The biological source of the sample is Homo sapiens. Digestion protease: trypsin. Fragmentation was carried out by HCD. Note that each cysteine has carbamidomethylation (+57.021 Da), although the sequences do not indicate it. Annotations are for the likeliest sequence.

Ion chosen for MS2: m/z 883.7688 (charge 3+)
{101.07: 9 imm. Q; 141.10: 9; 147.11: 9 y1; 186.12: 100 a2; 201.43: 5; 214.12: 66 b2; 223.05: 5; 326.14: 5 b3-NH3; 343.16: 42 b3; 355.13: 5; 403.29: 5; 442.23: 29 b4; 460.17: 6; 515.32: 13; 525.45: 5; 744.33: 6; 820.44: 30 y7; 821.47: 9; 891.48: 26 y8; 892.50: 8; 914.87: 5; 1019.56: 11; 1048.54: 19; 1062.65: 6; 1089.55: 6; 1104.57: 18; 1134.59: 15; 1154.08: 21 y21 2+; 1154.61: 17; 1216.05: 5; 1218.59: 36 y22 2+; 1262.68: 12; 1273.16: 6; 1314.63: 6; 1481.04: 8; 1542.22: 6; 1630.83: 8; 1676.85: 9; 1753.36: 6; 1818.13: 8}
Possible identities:
1) NVEVLASRSNTSEQDQAGTEMRVK: highly likely
Mods: none; Formula: C106H181N35O42S; Precursor error: +0.8 ppm; Protein match: Cingulin-like protein 1 (CGNL1, Q0VF96); Protein's organism: Homo sapiens; Observed mass: 2648.285 Da; Order taken from the database: N1-V2, L5-Q16, G18-V23